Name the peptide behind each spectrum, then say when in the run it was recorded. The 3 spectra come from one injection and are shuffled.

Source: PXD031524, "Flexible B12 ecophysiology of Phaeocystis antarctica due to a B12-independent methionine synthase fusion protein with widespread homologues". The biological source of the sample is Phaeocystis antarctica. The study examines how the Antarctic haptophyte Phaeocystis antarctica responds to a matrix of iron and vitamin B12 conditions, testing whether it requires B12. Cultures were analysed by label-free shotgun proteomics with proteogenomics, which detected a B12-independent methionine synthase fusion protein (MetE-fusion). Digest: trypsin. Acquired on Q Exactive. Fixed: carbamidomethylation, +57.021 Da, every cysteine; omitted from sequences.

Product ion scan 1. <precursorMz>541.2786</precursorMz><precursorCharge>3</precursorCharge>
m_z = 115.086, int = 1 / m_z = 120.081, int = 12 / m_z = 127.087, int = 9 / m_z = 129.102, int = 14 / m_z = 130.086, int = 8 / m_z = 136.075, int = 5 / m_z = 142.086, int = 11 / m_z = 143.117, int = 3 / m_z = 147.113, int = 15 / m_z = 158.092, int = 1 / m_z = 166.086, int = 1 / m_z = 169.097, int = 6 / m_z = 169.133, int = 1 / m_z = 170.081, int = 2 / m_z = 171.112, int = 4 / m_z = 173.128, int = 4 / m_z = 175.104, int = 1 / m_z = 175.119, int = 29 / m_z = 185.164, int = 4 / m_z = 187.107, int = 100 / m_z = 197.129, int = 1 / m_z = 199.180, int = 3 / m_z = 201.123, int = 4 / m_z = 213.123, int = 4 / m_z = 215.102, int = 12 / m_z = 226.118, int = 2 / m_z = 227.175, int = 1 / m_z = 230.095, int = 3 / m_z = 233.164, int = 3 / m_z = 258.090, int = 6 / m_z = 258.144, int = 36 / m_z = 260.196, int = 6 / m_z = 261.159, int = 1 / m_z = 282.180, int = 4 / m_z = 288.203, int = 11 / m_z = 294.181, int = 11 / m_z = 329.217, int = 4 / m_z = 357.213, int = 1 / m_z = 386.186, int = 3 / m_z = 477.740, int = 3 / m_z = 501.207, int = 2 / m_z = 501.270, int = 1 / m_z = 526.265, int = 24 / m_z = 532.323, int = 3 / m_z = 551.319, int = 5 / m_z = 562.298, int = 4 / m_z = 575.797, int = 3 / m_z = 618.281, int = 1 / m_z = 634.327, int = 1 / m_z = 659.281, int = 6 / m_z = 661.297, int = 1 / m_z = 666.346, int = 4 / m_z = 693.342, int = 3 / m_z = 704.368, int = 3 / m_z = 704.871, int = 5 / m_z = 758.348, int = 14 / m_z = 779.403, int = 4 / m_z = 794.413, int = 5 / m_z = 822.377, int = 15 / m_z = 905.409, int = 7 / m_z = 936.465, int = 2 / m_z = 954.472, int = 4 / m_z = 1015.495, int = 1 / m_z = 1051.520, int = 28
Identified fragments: 120.081 = imm(F) | 129.102 = y1-H2O | 130.086 = y1-NH3 | 143.117 = int GL-CO | 147.113 = y1 | 171.112 = int GL | 187.107 = a2 | 197.129 = y3++ | 215.102 = b2 | 230.095 = int PC-CO | 258.090 = int PC | 258.144 = int SGL | 294.181 = y2 | 357.213 = int VSGL | 386.186 = int PCK | 477.740 = y8++ | 526.265 = y9++ | 551.319 = y5 | 575.797 = y10++ | 659.281 = int PCKDSA | 666.346 = y6 | 704.368 = y13++ | 704.871 = y13++ isotope | 936.465 = y8-H2O | 954.472 = y8 | 1051.520 = y9
Suggested sequence: DVSGLVPCKDSAVFK [firm, 99%]
Recorded at 58.5 min

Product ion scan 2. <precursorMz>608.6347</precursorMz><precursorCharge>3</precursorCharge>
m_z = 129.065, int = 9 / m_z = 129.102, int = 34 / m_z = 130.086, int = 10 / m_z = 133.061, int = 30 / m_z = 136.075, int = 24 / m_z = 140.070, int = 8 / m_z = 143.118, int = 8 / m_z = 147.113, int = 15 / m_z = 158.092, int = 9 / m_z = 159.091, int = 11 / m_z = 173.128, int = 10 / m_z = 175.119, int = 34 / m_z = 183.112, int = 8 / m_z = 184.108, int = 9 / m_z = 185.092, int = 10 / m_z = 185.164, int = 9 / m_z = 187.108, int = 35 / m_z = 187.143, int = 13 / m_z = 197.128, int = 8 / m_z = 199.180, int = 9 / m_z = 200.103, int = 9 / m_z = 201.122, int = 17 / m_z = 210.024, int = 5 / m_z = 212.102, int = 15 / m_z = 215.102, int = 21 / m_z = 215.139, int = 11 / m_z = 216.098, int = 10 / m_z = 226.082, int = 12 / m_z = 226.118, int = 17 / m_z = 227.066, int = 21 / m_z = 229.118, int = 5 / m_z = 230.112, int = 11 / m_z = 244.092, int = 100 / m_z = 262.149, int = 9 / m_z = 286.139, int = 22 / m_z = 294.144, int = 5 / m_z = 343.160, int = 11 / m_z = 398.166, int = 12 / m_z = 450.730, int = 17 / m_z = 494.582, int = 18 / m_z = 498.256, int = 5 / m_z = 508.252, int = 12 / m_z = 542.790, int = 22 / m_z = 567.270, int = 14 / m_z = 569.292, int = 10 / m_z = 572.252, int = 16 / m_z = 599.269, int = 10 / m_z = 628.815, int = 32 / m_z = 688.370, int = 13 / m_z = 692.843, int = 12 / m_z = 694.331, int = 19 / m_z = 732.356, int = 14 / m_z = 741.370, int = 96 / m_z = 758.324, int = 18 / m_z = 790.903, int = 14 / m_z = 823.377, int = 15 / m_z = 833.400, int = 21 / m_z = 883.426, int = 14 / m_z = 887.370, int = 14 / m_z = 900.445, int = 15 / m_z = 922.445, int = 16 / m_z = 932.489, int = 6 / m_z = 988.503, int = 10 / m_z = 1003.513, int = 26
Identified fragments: 158.092 = y1-NH3 | 175.119 = y1 | 197.128 = int VP | 201.122 = int EV-CO | 216.098 = a2 | 226.082 = b2-H2O | 226.118 = int PQ | 227.066 = b2-NH3 | 229.118 = int EV | 244.092 = b2 | 343.160 = b3 | 398.166 = int PQGD | 450.730 = y7++ | 494.582 = y13+++ | 542.790 = y9++ | 628.815 = y11++ | 688.370 = y5 | 692.843 = y12++ | 741.370 = y13++ | 790.903 = y14++ | 883.426 = y7-NH3 | 900.445 = y7
Suggested sequence: DQVPQGDALPDEVRER [firm, 99%]
Recorded at 38.9 min

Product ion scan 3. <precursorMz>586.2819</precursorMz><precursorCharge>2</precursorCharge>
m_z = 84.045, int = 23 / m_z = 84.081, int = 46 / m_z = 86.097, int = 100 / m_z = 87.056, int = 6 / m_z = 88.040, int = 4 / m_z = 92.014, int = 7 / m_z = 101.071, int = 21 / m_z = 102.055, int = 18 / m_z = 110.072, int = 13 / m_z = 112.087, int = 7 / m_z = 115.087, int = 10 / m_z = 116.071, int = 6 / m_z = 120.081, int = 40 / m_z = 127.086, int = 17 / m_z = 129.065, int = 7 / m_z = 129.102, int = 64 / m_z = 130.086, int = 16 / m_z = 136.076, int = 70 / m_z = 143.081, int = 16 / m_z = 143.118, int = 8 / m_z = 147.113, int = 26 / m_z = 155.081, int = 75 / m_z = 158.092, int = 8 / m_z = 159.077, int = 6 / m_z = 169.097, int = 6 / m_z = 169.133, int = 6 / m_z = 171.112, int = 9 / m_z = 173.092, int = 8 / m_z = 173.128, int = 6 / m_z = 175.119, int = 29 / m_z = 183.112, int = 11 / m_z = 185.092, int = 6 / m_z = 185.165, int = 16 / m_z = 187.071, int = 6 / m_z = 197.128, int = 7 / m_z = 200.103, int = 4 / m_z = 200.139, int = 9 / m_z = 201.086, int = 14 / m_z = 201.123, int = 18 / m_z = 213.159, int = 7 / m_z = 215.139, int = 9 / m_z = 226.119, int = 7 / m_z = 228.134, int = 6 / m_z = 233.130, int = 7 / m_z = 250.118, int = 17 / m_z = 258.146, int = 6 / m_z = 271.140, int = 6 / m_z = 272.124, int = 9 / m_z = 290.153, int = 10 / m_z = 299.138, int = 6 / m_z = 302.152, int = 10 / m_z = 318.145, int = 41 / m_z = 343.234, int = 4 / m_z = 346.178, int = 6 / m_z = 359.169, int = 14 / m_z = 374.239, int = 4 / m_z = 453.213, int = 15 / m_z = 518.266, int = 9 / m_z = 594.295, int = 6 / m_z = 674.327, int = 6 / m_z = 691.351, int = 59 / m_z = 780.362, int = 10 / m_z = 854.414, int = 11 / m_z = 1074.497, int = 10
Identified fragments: 84.045 = imm(Q-NH3) | 101.071 = imm(Q) | 112.087 = imm(R-NH3) | 120.081 = imm(F) | 127.086 = a2 | 136.076 = imm(Y) | 155.081 = b2 | 158.092 = y1-NH3 | 175.119 = y1 | 290.153 = a3 | 318.145 = b3 | 346.178 = y6++ | 594.295 = y5 | 674.327 = y6-NH3 | 691.351 = y6 | 854.414 = y7 | 1074.497 = y9
Suggested sequence: PGYYPSFQGR [firm, 99%]
Recorded at 43.0 min